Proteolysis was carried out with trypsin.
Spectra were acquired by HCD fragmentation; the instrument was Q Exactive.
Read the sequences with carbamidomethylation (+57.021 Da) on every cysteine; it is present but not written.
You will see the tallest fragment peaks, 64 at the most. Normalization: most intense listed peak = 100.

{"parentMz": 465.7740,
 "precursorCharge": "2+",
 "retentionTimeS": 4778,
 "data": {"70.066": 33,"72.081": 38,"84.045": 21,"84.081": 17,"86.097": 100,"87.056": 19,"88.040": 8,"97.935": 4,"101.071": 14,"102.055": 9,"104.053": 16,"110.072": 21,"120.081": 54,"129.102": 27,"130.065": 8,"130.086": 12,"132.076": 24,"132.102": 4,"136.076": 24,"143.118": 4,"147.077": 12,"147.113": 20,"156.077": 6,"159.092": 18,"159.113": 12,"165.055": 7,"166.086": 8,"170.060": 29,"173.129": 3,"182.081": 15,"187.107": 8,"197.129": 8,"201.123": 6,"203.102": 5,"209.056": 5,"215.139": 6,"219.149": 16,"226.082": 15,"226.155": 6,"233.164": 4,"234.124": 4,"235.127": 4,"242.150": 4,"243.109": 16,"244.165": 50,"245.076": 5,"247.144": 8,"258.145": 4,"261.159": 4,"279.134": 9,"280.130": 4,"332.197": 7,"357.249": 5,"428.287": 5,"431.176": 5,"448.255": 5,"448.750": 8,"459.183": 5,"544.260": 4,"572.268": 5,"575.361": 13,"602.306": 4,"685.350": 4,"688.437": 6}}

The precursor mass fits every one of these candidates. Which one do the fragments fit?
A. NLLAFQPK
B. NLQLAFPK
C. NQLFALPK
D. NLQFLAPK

(C)
The counts of b and y ions that match are 2 for A, 3 for B, 7 for C and 4 for D.

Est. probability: 99%
Peak labels: P immonium at 70.066, Q-NH3 immonium at 84.045, K-NH3 immonium at 84.081, L/I immonium at 86.097, a1+ at 87.056, Q immonium at 101.071, F immonium at 120.081, y1-H2O+ at 129.102, y1-NH3+ at 130.086, y1+ at 147.113, b2-NH3+ at 226.082, y2-H2O+ at 226.155, int LF-CO at 233.164, int QL at 242.150, b2+ at 243.109, y2+ at 244.165, int LF at 261.159, int LFA at 332.197, y3+ at 357.249, y4+ at 428.287, y5+ at 575.361, y6+ at 688.437